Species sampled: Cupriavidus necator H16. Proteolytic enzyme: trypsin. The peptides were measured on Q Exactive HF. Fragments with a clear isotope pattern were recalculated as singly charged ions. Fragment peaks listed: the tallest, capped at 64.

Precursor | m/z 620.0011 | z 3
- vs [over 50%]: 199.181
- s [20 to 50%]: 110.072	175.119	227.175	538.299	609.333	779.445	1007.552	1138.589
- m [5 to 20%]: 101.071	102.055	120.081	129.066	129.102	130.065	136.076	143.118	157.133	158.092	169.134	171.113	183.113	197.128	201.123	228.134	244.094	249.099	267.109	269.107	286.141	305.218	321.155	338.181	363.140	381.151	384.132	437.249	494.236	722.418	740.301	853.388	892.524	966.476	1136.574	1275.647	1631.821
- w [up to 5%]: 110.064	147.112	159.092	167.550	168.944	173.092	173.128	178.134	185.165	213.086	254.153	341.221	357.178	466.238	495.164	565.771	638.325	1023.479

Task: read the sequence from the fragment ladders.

The precursor, m/z 620.0011 with charge state 3+, has neutral mass 1856.981 Da.

From the C-terminus, the y series, with water plus one proton (19.018) as its origin:
y1 175.119: +156.101 = R
y2 338.181: +163.062 = Y
y3 437.249: +99.068 = V
y4 538.299: +101.050 = T
y5 609.333: +71.034 = A
y6 722.418: +113.085 = L/I
y7 779.445: +57.027 = G
y8 892.524: +113.079 = L/I
y9 1007.552: +115.028 = D
y10 1138.589: +131.037 = M
y11 1275.647: +137.058 = H
y? 1631.821: +356.174 = a gap, not read here
Delta (MH+ - last y): 226.17 = maybe L/I + L/I

b-ion series, N-terminus onward, starting at 1.007 (a proton):
b2 227.175: +226.168 = maybe L/I + L/I
b? 966.476: +739.301 = a gap, not read here
b? 1136.574: +170.098 = a gap (could be A + V, or G + L/I, in either order)

Reading, N- to C-terminus: [226.168 Da][356.174 Da]HMDLGLATVYR (unresolved stretches are given as masses). Leu and Ile weigh the same, so both are written L.

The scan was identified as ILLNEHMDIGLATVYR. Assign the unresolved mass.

226.168: IL, 226.168 by calculation
356.174: LNE, 356.170 by calculation
Its calculated mass is 1856.982 Da, and the precursor gives 1856.981.

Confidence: near certain, 99%
Fragment matches: immonium E (102.055), immonium H (110.072), immonium Y (136.076), internal-IG-CO (143.118), y1-NH3 (158.092), internal-IG (171.113), internal-AT (173.092), internal-TV-CO (173.128), y1 (175.119), internal-TV-H2O (183.113), a2 (199.181), internal-TV (201.123), b2 (227.175), internal-LN (228.134), internal-NE (244.094), internal-EH-H2O (249.099), internal-EH (267.109), internal-HM (269.107), internal-DIG (286.141), y2-NH3 (321.155), y2 (338.181), internal-LLN (341.221), internal-LNE (357.178), internal-NEH-H2O (363.140), internal-NEH (381.151), internal-HMD (384.132), y3 (437.249), internal-LNEH (494.236), y4 (538.299), y5 (609.333), y11^2 (638.325), y6 (722.418), y7 (779.445), y8 (892.524), b8 (966.476), y9 (1007.552), b10 (1136.574), y10 (1138.589), y11 (1275.647), y14 (1631.821)